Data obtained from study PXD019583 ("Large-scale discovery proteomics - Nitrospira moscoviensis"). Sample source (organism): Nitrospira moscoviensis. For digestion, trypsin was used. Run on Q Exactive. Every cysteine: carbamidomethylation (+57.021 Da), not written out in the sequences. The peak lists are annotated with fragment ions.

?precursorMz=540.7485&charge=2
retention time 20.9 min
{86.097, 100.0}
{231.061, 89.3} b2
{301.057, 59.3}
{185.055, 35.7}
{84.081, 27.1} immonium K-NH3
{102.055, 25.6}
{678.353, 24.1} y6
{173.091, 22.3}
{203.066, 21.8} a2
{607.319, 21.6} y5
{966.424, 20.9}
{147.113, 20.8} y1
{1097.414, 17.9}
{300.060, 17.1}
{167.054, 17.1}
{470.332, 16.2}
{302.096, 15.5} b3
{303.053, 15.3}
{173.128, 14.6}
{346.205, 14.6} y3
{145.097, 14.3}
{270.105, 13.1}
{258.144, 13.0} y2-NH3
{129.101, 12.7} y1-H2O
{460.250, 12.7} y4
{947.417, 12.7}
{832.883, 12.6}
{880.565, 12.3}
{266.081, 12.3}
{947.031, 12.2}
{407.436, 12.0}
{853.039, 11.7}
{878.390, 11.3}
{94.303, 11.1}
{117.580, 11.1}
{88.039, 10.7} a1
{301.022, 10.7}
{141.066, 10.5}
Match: DDATAFNAQK
Estimated confidence: almost certain
Modified residues: none; Molecular formula: C45H69N13O18; Calculated mass: 1079.4884 Da; Matched intensity: 35%; Protein: Phosphoribosylaminoimidazole-succinocarboxamide synthase (purC, A0A0K2G9W0); Measured neutral mass: 1079.482 Da; Order taken from the database: A8-Q9